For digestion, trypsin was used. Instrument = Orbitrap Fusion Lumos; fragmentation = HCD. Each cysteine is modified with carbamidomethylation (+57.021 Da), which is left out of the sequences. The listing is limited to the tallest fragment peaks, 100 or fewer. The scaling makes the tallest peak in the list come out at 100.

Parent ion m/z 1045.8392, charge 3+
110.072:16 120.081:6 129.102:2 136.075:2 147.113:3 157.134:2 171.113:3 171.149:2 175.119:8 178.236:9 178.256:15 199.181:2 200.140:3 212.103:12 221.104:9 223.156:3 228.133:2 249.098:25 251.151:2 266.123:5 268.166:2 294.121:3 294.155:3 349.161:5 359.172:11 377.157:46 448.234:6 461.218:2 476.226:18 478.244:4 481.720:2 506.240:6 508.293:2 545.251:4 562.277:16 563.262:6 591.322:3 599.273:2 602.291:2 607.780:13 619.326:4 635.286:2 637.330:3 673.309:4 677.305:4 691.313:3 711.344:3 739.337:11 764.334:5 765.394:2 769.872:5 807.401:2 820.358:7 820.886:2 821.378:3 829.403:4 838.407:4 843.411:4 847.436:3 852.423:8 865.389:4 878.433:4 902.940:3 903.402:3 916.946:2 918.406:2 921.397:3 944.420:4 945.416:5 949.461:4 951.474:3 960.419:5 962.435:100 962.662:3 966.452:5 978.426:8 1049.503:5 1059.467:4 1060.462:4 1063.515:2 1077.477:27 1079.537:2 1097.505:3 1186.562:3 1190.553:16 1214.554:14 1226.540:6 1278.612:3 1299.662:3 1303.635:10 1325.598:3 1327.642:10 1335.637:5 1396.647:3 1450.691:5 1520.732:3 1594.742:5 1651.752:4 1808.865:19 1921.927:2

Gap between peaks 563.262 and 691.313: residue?
The gap comes to 128.051. The residue that fits is glutamine (Q), residue mass 128.059.

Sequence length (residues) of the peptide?
27 residues long.

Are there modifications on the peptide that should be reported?
Affirmative: cyclisation to pyroglutamate on the N-terminus.

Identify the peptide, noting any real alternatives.
[Gln->pyro-Glu]-QHQVSQETGVHIPNFFLLDPTSDCNLR (confidence 99%)

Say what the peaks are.
962.435: y8+
377.157: b3+
1077.477: b10+
249.098: b2+
1808.865: y15+
476.226: b4+
562.277: y4+
1190.553: y10+
110.072: imm(H)
1214.554: b11+
607.780: b11++
212.103: int PN
359.172: int PNF
1303.635: y11+
1327.642: b12+
221.104: a2+
175.119: y1+
978.426: b9+
820.358: b7+
506.240: int PNFF
563.262: b5+
120.081: imm(F)
349.161: a3+
960.419: b9-H2O+
1450.691: y12+
266.123: int HQ
1049.503: a10+
945.416: y8-NH3+
769.872: b14++
764.334: y6+
843.411: b15++
865.389: y7+
545.251: b5-H2O+
1060.462: b10-NH3+
673.309: b6-H2O+
1059.467: b10-H2O+
677.305: y5+
944.420: y8-H2O+
619.326: int PNFFL
223.156: int HI-CO
1278.612: b23-H2O++
1520.732: b14-H2O+
294.155: int GVH
691.313: b6+
921.397: b8+
903.402: b8-H2O+
200.140: int QV-CO
1186.562: a11+
251.151: int HI
916.946: b16++
228.133: int QV
1921.927: y16+
481.720: y8++
1079.537: y18++
599.273: b11-NH3++

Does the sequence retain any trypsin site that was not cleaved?
The peptide contains none.

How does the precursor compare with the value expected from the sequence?
The expected m/z is 1045.8366, making the error +2.5 ppm.